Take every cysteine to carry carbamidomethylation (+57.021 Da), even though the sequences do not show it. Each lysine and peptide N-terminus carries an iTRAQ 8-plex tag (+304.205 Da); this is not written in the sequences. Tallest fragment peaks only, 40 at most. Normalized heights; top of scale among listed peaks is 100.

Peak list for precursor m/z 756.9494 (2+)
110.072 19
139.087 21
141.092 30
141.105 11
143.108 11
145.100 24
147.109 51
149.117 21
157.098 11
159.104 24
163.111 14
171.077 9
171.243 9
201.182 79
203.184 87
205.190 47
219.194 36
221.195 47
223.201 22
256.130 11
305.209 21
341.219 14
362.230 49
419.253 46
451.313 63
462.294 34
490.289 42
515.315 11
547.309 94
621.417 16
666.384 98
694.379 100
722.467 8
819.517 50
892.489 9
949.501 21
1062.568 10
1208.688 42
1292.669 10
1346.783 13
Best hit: GGAGFPTGLK
Estimated confidence: 0.99
Protein's organism: Capra hircus; Neutral mass: 1511.884 Da; Stretches of unproven order: none
Peak annotations:
305.209	whole tag
362.230	b1
419.253	b2
451.313	y1
462.294	a3
490.289	b3
547.309	b4
621.417	y3
666.384	a5
694.379	b5
722.467	y4
819.517	y5
892.489	b7
949.501	b8
1062.568	b9

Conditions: The sample comes from Capra hircus. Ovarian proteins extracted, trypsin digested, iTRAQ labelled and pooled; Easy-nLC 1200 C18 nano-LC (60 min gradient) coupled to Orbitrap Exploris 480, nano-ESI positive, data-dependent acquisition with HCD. Sample conditions: strain: Anhui white goat; material: ovary; itraq mix: prepubertal and pubertal ovaries. The sample was digested using trypsin.